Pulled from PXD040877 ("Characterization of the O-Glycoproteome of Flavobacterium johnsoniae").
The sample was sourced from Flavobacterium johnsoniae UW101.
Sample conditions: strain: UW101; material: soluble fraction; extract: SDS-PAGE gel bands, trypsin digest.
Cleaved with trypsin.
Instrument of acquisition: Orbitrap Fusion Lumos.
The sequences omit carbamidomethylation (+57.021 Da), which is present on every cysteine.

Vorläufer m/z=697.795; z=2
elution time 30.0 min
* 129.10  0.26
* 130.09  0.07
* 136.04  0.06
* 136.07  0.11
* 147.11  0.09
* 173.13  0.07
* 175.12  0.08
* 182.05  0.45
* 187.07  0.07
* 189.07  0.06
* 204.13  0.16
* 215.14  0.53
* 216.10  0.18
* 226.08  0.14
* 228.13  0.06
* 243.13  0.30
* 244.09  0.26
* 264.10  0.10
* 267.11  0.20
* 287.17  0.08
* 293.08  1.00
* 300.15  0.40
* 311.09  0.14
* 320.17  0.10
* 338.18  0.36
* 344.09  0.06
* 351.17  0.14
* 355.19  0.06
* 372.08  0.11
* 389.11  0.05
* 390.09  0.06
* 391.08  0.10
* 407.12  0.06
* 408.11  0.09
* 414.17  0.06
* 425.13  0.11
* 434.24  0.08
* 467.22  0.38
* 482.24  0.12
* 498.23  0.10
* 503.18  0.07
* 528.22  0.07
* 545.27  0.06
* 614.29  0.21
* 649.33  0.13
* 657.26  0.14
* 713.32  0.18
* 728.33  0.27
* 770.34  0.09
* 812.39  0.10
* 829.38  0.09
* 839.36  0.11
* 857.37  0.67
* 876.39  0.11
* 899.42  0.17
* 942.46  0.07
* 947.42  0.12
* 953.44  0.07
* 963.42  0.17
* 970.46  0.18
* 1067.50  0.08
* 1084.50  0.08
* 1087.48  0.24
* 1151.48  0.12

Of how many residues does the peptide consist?
It contains 11 residues.

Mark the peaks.
a(2) 173.13 | y(1) 182.05 | int EL-CO 215.14 | int NE-CO 216.10 | int NE-H2O 226.08 | int LN 228.13 | int EL 243.13 | int NE 244.09 | int HE 267.11 | y(2)-H2O 293.08 | y(2) 311.09 | b(3)-H2O 320.17 | b(3) 338.18 | y(3)-H2O 407.12 | y(3)-NH3 408.11 | int HEF 414.17 | y(3) 425.13 | b(4) 467.22 | int HEFN 528.22 | b(5) 614.29 | b(6) 728.33 | a(7) 829.38 | b(7)-H2O 839.36 | b(7) 857.37 | a(8) 942.46 | b(8)-NH3 953.44 | b(8) 970.46 | b(9) 1084.50

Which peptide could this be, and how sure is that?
{"SLHEFNELNEM(diox)": "90%"}

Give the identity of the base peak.
The signal at m/z 293.08 is annotated y(2)-H2O: the last 2 residues (EM), charge 1+ after loss of water.

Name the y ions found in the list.
y1, y2 and y3.

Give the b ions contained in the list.
b3, b4, b5, b6, b7, b8 and b9.